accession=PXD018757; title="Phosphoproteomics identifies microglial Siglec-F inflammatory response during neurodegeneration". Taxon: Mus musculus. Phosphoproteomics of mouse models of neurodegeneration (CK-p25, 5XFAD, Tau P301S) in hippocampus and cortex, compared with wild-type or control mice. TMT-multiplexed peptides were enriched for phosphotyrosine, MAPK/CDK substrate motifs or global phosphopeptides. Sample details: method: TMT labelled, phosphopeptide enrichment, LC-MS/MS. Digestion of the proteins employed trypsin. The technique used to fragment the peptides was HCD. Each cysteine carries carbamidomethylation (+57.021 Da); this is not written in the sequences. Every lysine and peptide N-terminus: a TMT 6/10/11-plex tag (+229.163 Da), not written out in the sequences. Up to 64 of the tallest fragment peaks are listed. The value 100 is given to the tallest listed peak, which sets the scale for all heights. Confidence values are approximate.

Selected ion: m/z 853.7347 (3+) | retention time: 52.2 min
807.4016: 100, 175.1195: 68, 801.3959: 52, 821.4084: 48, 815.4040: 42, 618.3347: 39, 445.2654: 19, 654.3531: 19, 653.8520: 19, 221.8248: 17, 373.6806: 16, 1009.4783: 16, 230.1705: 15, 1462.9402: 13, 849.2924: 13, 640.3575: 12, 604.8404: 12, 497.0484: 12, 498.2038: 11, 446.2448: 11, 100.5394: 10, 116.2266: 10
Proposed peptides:
  ESPRPPAAAEAPAGS(ph)DGEDGGRR, 90%
PTMs: phosphorylation on S15
Chemical formula: C98[13C]4H165N33[15N]O41P
Calculated monoisotopic mass: 2558.1714 Da
Error: +4.3 ppm
Backbone bonds with an ion: 6 of 22
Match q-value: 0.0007
Protein: La-related protein 1 (Larp1, Q6ZQ58)
Location: 67-89
Taxon: Mus musculus
Order taken from the database: E1-S2, P3-E10, P12-D16, G17-D19, G20-R22
Peak identities:
- 175.1195: y1+
- 445.2654: y4+
- 373.6806: y7++
- 446.2448: b2+
- 618.3347: b10++
- 653.8520: b11++
- 230.1705: tag ion
- 654.3531: b11++ iso1